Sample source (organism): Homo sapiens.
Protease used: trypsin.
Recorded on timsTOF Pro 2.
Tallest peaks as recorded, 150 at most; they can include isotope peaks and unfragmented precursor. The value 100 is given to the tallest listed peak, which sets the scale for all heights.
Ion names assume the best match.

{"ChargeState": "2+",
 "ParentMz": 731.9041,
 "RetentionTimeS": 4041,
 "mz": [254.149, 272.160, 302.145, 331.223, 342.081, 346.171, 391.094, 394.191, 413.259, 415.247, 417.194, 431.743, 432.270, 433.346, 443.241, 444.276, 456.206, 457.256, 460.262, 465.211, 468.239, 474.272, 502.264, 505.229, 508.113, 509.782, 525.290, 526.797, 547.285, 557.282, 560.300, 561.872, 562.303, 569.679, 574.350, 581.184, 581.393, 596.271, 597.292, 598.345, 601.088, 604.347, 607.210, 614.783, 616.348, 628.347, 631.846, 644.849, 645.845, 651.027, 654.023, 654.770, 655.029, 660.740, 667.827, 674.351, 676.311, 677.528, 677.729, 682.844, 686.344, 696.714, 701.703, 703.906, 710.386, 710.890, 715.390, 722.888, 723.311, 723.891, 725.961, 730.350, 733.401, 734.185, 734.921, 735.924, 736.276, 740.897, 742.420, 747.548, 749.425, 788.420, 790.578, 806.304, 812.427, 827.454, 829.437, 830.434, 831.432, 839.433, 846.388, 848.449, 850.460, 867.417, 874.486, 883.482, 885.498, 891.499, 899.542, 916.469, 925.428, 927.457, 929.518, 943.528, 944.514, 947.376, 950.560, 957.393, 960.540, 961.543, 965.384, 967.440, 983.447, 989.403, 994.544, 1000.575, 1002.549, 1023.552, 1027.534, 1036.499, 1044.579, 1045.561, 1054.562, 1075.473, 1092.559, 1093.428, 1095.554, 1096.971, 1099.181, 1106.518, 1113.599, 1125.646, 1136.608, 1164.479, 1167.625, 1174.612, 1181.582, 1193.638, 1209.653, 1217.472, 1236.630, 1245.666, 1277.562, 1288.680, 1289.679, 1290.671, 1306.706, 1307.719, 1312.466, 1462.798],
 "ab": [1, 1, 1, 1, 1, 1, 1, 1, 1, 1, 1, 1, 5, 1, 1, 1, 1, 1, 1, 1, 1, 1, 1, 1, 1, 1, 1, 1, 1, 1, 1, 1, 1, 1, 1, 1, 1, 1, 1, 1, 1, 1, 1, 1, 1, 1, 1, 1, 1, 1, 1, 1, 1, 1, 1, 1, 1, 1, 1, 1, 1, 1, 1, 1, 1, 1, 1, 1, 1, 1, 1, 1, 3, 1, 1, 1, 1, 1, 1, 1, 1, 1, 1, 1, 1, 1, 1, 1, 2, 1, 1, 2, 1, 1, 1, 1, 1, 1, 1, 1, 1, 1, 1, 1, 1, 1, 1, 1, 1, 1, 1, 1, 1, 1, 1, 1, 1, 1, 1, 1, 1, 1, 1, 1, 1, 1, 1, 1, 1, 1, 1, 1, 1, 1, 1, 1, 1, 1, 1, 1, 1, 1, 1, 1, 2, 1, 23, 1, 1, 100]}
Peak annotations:
- 254.149: b3
- 331.223: y2
- 415.247: y3-NH3
- 432.270: y3
- 474.272: a5
- 502.264: b5
- 547.285: y4
- 628.347: y5-H2O
- 644.849: b12++
- 722.888: precursor-H2O++
- 830.434: y7-H2O
- 831.432: y7-NH3
- 848.449: y7
- 943.528: y8-H2O
- 944.514: y8-NH3
- 1044.579: y9-H2O
- 1045.561: y9-NH3
- 1209.653: y10
- 1288.680: b12
- 1289.679: y11-NH3
- 1290.671: y11-NH3 iso1
- 1306.706: y11
- 1307.719: y11 iso1
- 1462.798: precursor
Top candidate: GVPFTLTTVDTRR
Confidence: 90%
PTMs: none
Chemical formula: C64H107N19O20
Precursor mass error: -0.2 ppm
Intensity explained: 74%
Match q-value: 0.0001
Protein match: Chloride intracellular channel protein 3 (CLIC3, O95833)
Protein's organism: Homo sapiens
Observed mass: 1461.794 Da
Stretches of unproven order: G1-V2, F4-T5, T7-V9